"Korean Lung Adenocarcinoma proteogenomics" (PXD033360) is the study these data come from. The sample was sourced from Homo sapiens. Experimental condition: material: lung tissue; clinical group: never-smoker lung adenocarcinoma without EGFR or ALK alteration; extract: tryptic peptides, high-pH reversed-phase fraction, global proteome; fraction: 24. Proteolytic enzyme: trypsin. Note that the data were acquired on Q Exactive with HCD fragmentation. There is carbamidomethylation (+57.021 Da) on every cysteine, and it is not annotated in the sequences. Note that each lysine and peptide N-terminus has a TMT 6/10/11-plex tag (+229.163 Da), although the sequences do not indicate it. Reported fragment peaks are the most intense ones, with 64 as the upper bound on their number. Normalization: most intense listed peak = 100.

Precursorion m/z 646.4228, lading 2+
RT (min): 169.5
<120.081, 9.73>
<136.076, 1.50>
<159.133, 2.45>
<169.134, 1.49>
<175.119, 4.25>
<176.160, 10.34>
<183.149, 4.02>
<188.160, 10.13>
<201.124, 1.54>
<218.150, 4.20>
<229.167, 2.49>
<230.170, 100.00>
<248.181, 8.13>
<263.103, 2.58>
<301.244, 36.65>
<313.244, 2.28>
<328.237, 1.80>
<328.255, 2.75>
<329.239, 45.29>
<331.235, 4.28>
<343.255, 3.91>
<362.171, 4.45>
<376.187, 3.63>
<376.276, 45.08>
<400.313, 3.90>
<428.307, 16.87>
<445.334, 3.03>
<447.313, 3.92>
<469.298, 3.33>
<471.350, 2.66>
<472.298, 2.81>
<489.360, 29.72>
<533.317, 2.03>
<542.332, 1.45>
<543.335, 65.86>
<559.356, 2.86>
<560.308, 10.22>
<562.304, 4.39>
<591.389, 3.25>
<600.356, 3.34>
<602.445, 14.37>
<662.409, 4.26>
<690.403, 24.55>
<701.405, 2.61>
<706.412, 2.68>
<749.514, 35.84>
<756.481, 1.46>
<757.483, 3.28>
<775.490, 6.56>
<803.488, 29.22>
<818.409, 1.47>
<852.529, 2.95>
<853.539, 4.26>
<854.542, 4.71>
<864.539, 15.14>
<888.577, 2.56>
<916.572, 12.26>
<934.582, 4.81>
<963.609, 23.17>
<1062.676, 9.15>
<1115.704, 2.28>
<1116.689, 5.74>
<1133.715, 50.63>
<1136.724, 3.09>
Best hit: VVDFLLK (confidence 99%)
Theoretical neutral mass: 1290.8317 Da; Precursor mass error: -0.5 ppm; Explained intensity: 72%; Stretches of unproven order: none
Ion assignments:
intact tag	230.170
b3	543.335
b1	329.239
y1	376.276
a1	301.244
y4	749.514
y2	489.360
b5	803.488
b4	690.403
y6	963.609
b2	428.307
y5	864.539
y3	602.445
b6	916.572
Imm-F	120.081
a5	775.490
int. VDF	362.171
a4	662.409
a2	400.313
int. DFL	376.187
y2-H2O	471.350
int. DF	263.103
a6	888.577